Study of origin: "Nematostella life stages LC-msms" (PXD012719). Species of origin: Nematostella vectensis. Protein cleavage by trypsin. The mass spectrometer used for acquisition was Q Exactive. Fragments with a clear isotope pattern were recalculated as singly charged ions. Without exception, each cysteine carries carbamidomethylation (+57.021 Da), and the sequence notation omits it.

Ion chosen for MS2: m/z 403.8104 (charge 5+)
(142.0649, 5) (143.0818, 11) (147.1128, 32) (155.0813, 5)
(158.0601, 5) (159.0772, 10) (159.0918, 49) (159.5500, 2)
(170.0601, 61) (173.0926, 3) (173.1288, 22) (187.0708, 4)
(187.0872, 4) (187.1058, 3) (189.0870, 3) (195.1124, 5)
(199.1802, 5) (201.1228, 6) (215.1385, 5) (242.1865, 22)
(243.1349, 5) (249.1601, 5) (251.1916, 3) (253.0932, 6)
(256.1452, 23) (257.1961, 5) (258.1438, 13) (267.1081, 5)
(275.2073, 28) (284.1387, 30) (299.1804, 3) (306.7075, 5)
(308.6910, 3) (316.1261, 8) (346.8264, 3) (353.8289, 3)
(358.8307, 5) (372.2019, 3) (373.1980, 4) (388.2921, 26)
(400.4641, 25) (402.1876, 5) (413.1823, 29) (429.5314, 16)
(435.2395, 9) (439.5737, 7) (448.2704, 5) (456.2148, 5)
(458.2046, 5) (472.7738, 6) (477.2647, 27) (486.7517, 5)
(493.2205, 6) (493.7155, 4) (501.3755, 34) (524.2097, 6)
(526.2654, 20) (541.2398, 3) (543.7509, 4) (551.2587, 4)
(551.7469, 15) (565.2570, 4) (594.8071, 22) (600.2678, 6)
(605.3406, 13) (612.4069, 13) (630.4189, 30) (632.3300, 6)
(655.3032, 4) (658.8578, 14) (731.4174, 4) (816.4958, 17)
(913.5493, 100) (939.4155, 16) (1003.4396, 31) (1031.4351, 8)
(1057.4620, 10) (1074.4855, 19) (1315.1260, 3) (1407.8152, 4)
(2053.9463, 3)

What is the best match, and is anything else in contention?
1. AAEHDKTGEYPWEIIKK, 99%

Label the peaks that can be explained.
- y1, 147.1128
- y2, 275.2073
- y3, 388.2921
- y4, 501.3755
- y4++, 251.1916
- y5, 630.4189
- y6, 816.4958
- y7, 913.5493
- b2, 143.0818
- b5, 524.2097
- b9, 939.4155
- b10++, 551.7469
- b11++, 600.2678
- y2-H2O, 257.1961
- y5-H2O, 612.4069
- y5-H2O++, 306.7075
- y7-H2O++, 448.2704
- int TG, 159.0772
- int GE, 187.0708
- int EI-CO, 215.1385
- int IK, 242.1865
- int EI, 243.1349
- int HD, 253.0932
- int PW-CO, 256.1452
- int EH, 267.1081
- int PW, 284.1387
- int PWE, 413.1823
- int PWEI, 526.2654
- imm. W, 159.0918

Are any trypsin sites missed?
The sequence shows 2: after K6 and K16.

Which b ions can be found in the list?
b2, b5, b9, b10 and b11.

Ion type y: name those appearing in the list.
y1, y2, y3, y4, y5, y6 and y7.

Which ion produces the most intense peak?
Identity of m/z 913.5493: y7 - the last 7 residues (PWEIIKK), charge 1+.